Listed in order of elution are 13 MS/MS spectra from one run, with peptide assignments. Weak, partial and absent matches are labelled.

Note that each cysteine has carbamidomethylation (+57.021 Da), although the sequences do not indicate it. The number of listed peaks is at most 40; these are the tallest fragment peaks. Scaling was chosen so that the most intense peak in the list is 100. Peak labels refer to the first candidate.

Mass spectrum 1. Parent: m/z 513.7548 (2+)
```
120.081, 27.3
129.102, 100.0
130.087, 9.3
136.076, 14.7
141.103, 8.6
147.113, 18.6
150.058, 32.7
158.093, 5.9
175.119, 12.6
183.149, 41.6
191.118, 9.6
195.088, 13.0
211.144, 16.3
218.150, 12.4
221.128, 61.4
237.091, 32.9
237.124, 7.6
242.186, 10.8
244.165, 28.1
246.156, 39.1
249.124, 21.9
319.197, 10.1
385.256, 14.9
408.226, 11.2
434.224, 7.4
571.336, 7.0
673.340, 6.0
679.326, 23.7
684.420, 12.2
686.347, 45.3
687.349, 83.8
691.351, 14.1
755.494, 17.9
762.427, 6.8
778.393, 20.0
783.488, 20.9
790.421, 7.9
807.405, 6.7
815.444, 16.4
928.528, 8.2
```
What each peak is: 237.091 (y2), 150.058 (y1), 691.351 (b8), 195.088 (b2), 790.421 (b9), 762.427 (a9), 673.340 (b8-H2O)
Peptide matches:
  GHPIGATGVSM (0.80)
  something unlisted (0.20)

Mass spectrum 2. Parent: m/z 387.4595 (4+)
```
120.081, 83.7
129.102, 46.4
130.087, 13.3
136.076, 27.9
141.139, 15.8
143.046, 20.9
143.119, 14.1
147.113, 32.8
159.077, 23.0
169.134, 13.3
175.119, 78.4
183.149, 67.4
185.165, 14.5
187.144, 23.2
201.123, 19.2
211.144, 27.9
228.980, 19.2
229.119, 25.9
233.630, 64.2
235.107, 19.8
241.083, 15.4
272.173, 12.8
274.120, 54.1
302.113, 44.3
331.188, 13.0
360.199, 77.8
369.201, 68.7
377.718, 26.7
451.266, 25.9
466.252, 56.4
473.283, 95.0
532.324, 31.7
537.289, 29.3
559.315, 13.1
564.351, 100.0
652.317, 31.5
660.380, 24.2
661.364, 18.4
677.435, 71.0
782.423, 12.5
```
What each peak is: 120.081 (F immonium), 175.119 (y1), 369.201 (y3), 233.630 (y4^2), 466.252 (y4), 652.317 (y6), 537.289 (y5), 136.076 (Y immonium), 782.423 (b6)
Peptide matches:
  KYFFT(-18.01)IIDAPGHR (0.80)
  something unlisted (0.20)

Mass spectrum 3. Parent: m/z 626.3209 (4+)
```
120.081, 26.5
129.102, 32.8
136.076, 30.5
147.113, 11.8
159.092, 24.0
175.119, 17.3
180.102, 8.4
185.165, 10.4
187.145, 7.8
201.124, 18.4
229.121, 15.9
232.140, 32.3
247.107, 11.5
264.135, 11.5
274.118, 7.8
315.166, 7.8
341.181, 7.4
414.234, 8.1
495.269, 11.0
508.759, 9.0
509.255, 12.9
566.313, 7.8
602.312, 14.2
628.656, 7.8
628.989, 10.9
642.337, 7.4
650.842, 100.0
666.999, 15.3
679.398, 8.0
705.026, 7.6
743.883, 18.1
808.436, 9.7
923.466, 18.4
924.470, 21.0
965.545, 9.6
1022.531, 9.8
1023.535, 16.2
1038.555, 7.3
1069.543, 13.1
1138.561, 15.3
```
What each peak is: 650.842 (y12^2), 232.140 (y2), 136.076 (Y immonium), 159.092 (W immonium), 201.124 (int IN(+0.98)-CO), 743.883 (y13^2), 175.119 (y1), 229.121 (int IN(+0.98)), 666.999 (y18^3), 602.312 (y11^2), 1069.543 (b19-H2O^2), 264.135 (a2), 628.989 (y17^3 M+1), 508.759 (b9^2), 274.118 (b2-H2O), 628.656 (y17^3), 341.181 (int PDK)
Peptide matches:
  QYVIN(+0.98)GPDKWPGANYVVRPDGR (0.75)
  QYVINGPDKWPGANYVVRPDGR isolated at M+1 (0.15)

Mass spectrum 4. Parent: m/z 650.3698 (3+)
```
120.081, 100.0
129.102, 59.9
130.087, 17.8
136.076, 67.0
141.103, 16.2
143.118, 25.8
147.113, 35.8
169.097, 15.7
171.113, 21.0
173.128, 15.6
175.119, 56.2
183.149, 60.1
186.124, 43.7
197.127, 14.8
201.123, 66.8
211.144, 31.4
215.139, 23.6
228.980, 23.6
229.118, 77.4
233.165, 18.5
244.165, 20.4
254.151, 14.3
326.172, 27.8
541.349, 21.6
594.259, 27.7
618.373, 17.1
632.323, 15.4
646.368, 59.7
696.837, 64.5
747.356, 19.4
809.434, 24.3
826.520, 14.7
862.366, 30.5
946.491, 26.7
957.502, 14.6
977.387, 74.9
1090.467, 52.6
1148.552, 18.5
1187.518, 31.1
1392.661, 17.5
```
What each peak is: 120.081 (F immonium), 129.102 (y1-H2O), 147.113 (y1), 244.165 (y2), 130.087 (y1-NH3), 618.373 (b6), 957.502 (y9)
Peptide matches:
  KHAPAIIFIDEVDAIAPK isolated at M+1 (0.55)
  something unlisted (0.45)

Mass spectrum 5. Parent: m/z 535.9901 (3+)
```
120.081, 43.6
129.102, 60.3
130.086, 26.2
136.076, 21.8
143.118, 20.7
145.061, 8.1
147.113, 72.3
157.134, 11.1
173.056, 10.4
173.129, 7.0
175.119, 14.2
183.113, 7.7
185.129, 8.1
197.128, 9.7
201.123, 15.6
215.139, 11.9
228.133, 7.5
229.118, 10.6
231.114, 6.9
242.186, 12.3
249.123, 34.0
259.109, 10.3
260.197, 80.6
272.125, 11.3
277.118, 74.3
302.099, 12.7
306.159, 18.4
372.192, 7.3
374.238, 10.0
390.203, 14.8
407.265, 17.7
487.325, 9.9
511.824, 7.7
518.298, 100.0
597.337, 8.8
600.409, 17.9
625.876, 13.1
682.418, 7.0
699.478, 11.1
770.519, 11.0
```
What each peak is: 175.119 (y1), 625.876 (y11^2), 215.139 (a2), 597.337 (y5), 511.824 (y9^2), 682.418 (y12^2)
Peptide matches:
  EIIDIALVK(+14.02)PEVPR (0.35)
  something unlisted (0.65)

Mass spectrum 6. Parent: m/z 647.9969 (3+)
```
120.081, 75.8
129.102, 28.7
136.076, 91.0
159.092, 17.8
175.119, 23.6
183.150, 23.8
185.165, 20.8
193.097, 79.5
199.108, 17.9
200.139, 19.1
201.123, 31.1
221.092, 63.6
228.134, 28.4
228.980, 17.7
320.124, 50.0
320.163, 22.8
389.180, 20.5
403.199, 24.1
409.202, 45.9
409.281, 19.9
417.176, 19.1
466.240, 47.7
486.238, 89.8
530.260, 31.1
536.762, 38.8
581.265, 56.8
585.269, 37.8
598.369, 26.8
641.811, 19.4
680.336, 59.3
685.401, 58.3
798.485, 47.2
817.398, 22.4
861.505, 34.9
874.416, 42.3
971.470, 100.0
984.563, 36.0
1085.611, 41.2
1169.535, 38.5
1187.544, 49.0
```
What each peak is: 971.470 (y9), 136.076 (Y immonium), 486.238 (y9^2), 193.097 (a2), 120.081 (F immonium), 221.092 (b2), 680.336 (y6), 581.265 (y5), 466.240 (y4), 409.202 (y7^2), 874.416 (y8), 536.762 (y10^2), 1169.535 (y11), 585.269 (y11^2), 530.260 (b5-NH3), 228.134 (int IN), 175.119 (y1), 320.163 (b3), 817.398 (y7), 641.811 (y12^2), 200.139 (int IN-CO), 199.108 (int TP)
Peptide matches:
  GYVINLID(-18.01)TPGHVDFSGR (0.80)
  GYVINLIDT(-18.01)PGHVDFSGR (0.05)

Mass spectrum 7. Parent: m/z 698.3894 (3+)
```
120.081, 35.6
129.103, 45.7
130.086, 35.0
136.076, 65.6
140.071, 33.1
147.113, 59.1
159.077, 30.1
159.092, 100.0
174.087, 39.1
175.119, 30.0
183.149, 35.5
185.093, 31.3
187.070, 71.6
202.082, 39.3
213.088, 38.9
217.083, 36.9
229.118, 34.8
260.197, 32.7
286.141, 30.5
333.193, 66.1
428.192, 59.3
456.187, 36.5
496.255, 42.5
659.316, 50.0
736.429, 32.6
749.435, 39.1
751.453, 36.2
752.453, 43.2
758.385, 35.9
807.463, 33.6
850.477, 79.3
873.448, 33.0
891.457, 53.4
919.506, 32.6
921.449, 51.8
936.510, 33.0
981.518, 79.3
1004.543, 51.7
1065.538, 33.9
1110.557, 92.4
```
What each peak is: 136.076 (Y immonium), 147.113 (y1), 129.103 (y1-H2O), 130.086 (y1-NH3), 873.448 (b8-NH3), 260.197 (y2), 919.506 (y8)
Peptide matches:
  KYVN(+0.98)VSPTVIATTLENTLK isolated at M+1 (0.55)
  something unlisted (0.45)

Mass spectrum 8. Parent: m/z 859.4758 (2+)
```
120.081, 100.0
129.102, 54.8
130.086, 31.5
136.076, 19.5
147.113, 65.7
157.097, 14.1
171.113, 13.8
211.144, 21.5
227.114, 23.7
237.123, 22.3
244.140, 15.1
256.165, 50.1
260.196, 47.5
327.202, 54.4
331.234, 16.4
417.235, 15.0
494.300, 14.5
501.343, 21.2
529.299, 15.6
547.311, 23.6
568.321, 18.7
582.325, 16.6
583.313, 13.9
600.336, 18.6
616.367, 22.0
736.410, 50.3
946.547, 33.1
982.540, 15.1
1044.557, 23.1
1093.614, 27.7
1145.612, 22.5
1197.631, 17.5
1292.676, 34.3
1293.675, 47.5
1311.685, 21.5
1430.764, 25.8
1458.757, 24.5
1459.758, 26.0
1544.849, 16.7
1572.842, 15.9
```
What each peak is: 120.081 (F immonium), 147.113 (y1), 129.102 (a2), 327.202 (b4), 256.165 (b3), 260.196 (y2), 1293.675 (y11 M+1), 1292.676 (y11), 130.086 (y1-NH3), 1459.758 (b14 M+1), 1458.757 (b14), 1044.557 (y9), 1145.612 (y10), 616.367 (y5), 501.343 (y4), 157.097 (b2), 171.113 (int VA)
Peptide matches:
  GVVAVFTGEELN(+0.98)QIIK (0.95)
Elemental formula: C78H128N18O25 | Monoisotopic mass: 1716.9298 Da | Order not fixed by the main ion series: G1-V2, G8-L11, Q13-I14

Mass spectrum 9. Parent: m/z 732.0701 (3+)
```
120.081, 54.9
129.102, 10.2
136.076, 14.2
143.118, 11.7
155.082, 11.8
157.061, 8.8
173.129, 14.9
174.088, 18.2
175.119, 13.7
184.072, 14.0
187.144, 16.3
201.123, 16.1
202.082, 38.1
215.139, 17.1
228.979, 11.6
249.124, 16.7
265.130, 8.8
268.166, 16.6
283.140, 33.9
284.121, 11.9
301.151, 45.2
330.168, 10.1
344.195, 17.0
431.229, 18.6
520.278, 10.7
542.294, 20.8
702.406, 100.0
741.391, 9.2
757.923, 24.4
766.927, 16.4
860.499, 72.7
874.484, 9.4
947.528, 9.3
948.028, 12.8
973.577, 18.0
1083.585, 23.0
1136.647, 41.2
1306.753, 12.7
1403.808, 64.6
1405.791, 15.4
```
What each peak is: 702.406 (y12^2), 860.499 (y7), 1403.808 (y12), 120.081 (F immonium), 301.151 (b3), 1136.647 (y9), 202.082 (b2), 283.140 (b3-H2O), 757.923 (y13-H2O^2), 431.229 (int PGIY), 174.088 (a2), 973.577 (y8), 215.139 (int TI), 249.124 (int FT), 268.166 (int PGI), 766.927 (y13^2), 187.144 (int TI-CO), 136.076 (Y immonium), 184.072 (b2-H2O), 175.119 (y1), 948.028 (y16^2 M+1), 1306.753 (y11), 284.121 (b3-NH3), 155.082 (int PG), 947.528 (y16^2)
Peptide matches:
  NSVFTIEPGIYIPEK(+14.02)FGIR (0.65)
  NSVFTIEPGIYIPE(+14.02)KFGIR (0.20)
  something unlisted (0.15)

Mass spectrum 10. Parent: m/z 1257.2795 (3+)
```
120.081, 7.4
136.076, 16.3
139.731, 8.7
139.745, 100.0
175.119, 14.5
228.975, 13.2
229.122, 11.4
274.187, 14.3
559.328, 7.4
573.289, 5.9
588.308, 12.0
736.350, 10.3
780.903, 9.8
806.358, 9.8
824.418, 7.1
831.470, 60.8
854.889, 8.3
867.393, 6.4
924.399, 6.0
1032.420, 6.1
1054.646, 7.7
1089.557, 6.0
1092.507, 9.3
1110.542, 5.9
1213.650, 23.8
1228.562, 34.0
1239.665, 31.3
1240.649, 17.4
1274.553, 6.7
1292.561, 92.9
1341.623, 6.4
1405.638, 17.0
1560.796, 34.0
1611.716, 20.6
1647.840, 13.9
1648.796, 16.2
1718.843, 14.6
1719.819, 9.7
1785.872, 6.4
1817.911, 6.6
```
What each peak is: 1560.796 (y14), 1611.716 (b14), 136.076 (Y immonium), 1718.843 (y16), 1647.840 (y15), 588.308 (b5-H2O), 806.358 (b14^2), 780.903 (y14^2), 854.889 (b15^2), 120.081 (F immonium), 824.418 (y15^2), 1817.911 (y17), 1089.557 (y9)
Peptide matches:
  EIYLSAMMDRETGNPMIVASPFGGINIEES(+27.99)KDVK (0.25)
  EIYLSAMMDRETGNPMIVASPFGGINIEESK(+27.99)DVK (0.05)
  something unlisted (0.70)

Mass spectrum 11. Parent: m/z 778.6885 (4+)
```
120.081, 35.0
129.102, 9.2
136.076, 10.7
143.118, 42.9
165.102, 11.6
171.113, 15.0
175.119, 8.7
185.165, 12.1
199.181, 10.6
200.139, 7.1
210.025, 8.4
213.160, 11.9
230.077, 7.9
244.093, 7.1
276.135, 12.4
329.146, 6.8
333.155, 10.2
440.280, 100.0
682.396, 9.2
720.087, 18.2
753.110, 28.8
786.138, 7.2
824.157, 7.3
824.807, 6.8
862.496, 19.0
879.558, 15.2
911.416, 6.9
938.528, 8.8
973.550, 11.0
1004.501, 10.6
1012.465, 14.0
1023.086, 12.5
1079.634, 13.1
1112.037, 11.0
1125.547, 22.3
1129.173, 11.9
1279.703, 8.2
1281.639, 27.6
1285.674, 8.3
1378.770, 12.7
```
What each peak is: 440.280 (y8^2), 143.118 (a2), 753.110 (y21^3), 862.496 (y24^3), 720.087 (y20^3), 879.558 (y8), 171.113 (b2), 1079.634 (y20^2), 1023.086 (y19^2), 185.165 (int VI-CO), 213.160 (int VI), 1129.173 (y21^2), 165.102 (y3^2), 973.550 (y18^2), 682.396 (y19^3), 175.119 (y1), 230.077 (int DN), 824.157 (y23^3), 786.138 (y22^3), 244.093 (int EN), 329.146 (int DNV)
Peptide matches:
  GIENLDNVVIVAATNRPDILDPALLRPGR (0.90)
Elemental formula: C136H231N41O42 | Monoisotopic mass: 3110.7200 Da | Order not fixed by the main ion series: G1-I2, E3-L5, A12-D21, P22-R26, P27-G28

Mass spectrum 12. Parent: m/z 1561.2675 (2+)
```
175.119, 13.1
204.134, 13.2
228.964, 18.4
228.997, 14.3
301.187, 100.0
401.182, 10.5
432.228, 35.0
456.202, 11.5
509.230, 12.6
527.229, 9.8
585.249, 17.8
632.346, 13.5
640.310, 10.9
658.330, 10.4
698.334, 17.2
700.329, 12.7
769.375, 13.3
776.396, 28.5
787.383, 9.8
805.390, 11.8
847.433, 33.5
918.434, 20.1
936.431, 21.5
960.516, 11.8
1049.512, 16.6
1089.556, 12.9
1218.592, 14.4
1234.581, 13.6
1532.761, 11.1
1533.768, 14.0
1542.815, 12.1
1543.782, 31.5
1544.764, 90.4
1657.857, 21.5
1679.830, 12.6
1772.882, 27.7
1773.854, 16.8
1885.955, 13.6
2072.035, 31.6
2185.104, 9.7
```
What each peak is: 301.187 (y3), 1544.764 (y15), 432.228 (y4), 847.433 (y9), 2072.035 (y20), 776.396 (y8), 1772.882 (y17), 936.431 (b9), 1657.857 (y16), 585.249 (int PTQEE), 698.334 (int PTQEEI), 1049.512 (b10), 1218.592 (y12), 1885.955 (y18), 632.346 (y6), 204.134 (y2), 1089.556 (y11), 960.516 (y10), 401.182 (int PMTA), 2185.104 (y21)
Peptide matches:
  LMFSGPMTAIGEIDLPTQEEIAGSSIMPGK isolated at M+1 (0.99)
Elemental formula: C136H222N32O45S3 | Monoisotopic mass: 3119.5229 Da | Order not fixed by the main ion series: L1-A9, G11-E12, P16-Q18, G23-S24, S25-I26, G29-K30

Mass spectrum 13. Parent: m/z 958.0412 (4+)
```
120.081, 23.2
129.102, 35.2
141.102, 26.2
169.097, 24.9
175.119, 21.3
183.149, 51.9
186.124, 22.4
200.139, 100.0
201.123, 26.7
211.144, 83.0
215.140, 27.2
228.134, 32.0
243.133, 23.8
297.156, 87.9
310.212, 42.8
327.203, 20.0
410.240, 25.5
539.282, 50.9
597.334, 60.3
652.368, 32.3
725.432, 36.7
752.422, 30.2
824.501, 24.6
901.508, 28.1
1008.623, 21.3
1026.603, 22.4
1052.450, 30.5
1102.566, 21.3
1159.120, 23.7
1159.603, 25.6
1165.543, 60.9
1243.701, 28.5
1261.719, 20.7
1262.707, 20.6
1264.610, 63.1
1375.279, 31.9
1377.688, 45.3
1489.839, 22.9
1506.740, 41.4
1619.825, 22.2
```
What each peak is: -
Peptide matches: unassigned

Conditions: The sample: organism: Metallosphaera javensis; material: whole cells; treatment: none (host monoculture). Proteins were digested with trypsin. Mass spectrometer: Orbitrap Exploris 480. Fragmentation method: HCD.